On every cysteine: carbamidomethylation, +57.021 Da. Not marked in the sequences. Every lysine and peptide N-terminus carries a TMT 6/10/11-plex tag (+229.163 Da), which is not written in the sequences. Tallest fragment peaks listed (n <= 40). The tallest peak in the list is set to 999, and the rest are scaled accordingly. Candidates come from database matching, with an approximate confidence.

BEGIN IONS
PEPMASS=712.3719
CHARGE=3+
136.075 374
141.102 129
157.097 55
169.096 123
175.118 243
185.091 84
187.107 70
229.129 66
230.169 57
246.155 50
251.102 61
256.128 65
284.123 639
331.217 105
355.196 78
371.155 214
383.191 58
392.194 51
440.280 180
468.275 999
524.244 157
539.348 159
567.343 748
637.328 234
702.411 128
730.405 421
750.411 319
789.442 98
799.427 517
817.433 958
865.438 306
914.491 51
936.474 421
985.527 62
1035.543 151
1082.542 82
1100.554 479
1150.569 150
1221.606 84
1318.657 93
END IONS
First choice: THVYSPADVADIIDYAR
Posterior probability: 0.99
PTMs: only the fixed ones | Formula: C93[13C]4H148N23[15N]O30 | Calculated monoisotopic mass: 2134.0898 Da | Precursor error: +1.9 ppm | Matched intensity: 98% | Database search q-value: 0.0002 | Source protein: Beta-hexosaminidase (NEMVEDRAFT_v1g237718, A7RET7) | Protein positions: 247-263 | Order not shown by the fragments: D14-Y15
Peak identities: 175.118 is y1 +R, 246.155 is y2 +A, 524.244 is y4 +DY, 637.328 is y5 +I, 750.411 is y6 +I, 865.438 is y7 +D, 936.474 is y8 +A, 1035.543 is y9 +V, 1150.569 is y10 +D, 1221.606 is y11 +A, 1318.657 is y12 +P, 331.217 is b1 +T, 468.275 is b2 +H, 567.343 is b3 +V, 730.405 is b4 +Y, 817.433 is b5 +S, 914.491 is b6 +P, 985.527 is b7 +A, 1100.554 is b8 +D, 229.129 is y2-NH3, 392.194 is y3-NH3, 799.427 is b5-H2O, 1082.542 is b8-H2O, 440.280 is a2, 539.348 is a3, 702.411 is a4, 789.442 is a5, 141.102 is int. PA-CO, 157.097 is int. SP-CO, 169.096 is int. PA, 185.091 is int. SP, 251.102 is int. YS, 256.128 is int. SPA, 284.123 is int. PAD, 371.155 is int. SPAD, 383.191 is int. PADV, 136.075 is imm Y, 230.169 is tag ion

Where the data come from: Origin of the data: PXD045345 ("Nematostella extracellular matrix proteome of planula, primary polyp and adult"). The sample derives from Nematostella vectensis. Sample conditions: material: decellularized mesoglea (extracellular matrix). Proteins were digested with trypsin. Recorded on Q Exactive.